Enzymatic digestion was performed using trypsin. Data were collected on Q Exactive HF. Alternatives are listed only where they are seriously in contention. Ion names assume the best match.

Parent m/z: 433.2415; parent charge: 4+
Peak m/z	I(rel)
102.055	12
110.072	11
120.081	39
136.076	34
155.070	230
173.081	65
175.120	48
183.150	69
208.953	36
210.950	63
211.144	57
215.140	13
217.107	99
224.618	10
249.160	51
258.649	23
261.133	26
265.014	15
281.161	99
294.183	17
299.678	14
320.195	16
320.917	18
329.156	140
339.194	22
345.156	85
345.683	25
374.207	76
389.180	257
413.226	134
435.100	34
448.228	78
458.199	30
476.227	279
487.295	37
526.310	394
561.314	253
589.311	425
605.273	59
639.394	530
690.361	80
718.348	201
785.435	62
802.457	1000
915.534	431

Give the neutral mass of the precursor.
The value is 1728.937 Da, the product of (m/z − 1.00728) and 4.

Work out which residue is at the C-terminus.
Arginine, symbol R.

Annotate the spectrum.
175.120 is y1 +R | 413.226 is y3 +TH | 526.310 is y4 +L | 639.394 is y5 +L | 802.457 is y6 +Y | 915.534 is y7 +L | 329.156 is b3 +GRD | 476.227 is b4 +F | 589.311 is b5 +L | 718.348 is b6 +E | 785.435 is y6-NH3 | 448.228 is a4 | 561.314 is a5 | 690.361 is a6 | 183.150 is int(PL-CO) | 211.144 is int(PL) | 215.140 is int(LT) | 374.207 is int(PLY) | 487.295 is int(PLYL) | 102.055 is Imm-E | 110.072 is Imm-H | 120.081 is Imm-F | 136.076 is Imm-Y

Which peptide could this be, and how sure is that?
* GRDFLEPLYLLTHR: 99%